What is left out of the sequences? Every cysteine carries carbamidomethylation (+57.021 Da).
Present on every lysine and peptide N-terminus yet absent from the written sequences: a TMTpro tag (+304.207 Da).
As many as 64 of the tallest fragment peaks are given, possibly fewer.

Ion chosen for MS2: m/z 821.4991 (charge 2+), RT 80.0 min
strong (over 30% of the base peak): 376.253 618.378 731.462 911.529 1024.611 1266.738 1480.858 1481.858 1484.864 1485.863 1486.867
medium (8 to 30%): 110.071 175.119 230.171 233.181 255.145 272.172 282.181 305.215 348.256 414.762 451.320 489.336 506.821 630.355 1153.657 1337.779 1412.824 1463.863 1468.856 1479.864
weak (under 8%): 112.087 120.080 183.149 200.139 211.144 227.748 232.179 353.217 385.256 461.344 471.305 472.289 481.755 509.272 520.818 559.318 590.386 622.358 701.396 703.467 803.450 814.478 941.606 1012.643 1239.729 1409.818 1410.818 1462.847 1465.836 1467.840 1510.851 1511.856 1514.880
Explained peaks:
y1 175.119
y2 272.172
y3 385.256
y4 472.289
y5 559.318
y6 630.355
y7 701.396
y8 814.478
y9 911.529
y10 1024.611
y11 1153.657
y12 1266.738
b1 376.253
b2 489.336
b3 618.378
b4 731.462
b6 941.606
b7 1012.643
y2-NH3 255.145
b10-H2O 1239.729
a1 348.256
a2 461.344
a3 590.386
a4 703.467
internal LP-CO 183.149
internal LP 211.144
internal PLA 282.181
internal PLAA 353.217
R-NH3 immonium 112.087
whole tag 305.215
Matches:
1) ALELPLAASSIPR (prob. 0.99)
Molecular formula: C68[13C]7H129N17[15N]2O21
Mass error: +3.1 ppm
Intensity explained: 46%
Bonds covered: 12 of 12
From protein: Microtubule-associated protein 1S (MAP1S, Q66K74)
Stretches of unproven order: none

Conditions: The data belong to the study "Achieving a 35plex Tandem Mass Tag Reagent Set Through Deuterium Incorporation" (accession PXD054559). The sample under study is from Homo sapiens. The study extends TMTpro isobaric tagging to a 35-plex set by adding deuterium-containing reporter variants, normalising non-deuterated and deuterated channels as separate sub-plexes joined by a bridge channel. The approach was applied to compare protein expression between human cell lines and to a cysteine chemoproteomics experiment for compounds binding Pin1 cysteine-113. Recorded for this sample: material: cells. Digestion of the proteins employed trypsin. Which fragmentation method? HCD.